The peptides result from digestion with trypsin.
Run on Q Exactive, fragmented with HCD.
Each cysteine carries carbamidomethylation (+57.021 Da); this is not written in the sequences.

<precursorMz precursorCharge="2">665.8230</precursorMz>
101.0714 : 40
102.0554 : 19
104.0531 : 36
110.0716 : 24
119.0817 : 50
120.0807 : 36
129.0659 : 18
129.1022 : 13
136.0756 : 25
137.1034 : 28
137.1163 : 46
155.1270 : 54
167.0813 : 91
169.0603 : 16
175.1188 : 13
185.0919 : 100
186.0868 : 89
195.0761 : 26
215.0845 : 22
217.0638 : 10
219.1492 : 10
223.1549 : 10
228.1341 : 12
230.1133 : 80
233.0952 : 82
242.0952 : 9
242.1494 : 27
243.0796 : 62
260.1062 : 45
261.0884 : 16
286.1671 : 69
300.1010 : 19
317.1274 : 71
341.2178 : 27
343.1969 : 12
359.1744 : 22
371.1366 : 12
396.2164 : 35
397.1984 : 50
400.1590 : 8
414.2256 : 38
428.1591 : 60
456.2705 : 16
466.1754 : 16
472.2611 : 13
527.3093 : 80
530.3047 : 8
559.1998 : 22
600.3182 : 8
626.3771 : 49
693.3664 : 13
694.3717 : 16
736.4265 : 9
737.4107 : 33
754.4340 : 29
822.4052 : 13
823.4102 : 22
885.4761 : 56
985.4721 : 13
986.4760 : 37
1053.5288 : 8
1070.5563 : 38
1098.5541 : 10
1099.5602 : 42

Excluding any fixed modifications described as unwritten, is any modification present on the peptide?
Yes. Mods: a heavy SILAC label on K11.

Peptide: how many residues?
Length: 11 residues.

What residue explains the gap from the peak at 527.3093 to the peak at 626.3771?
Subtraction gives 99.0678, which matches the residue mass of valine (V) (99.0684).

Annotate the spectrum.
Imm-Q = 101.07; a(1) = 102.06; Imm-M = 104.05; y(1)-H2O = 137.12; y(1) = 155.13; a(2) = 233.10; b(2)-H2O = 243.08; b(2) = 261.09; y(2) = 286.17; b(3)-H2O = 300.10; int MGQ = 317.13; int QVL = 341.22; int MQV = 359.17; y(3)-H2O = 396.22; y(3)-NH3 = 397.20; y(3) = 414.23; b(4)-H2O = 428.16; int MQVL = 472.26; y(4) = 527.31; b(5)-H2O = 559.20; y(5) = 626.38; y(6)-NH3 = 737.41; y(6) = 754.43; y(7) = 885.48; y(9)-NH3 = 1053.53; y(9) = 1070.56

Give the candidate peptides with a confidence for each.
EMGQMQVLQMK[Label:13C(6)15N(2)] [firm]

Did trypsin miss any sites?
It has none.

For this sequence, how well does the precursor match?
The error is -1.5 ppm, given a calculated m/z of 665.8240.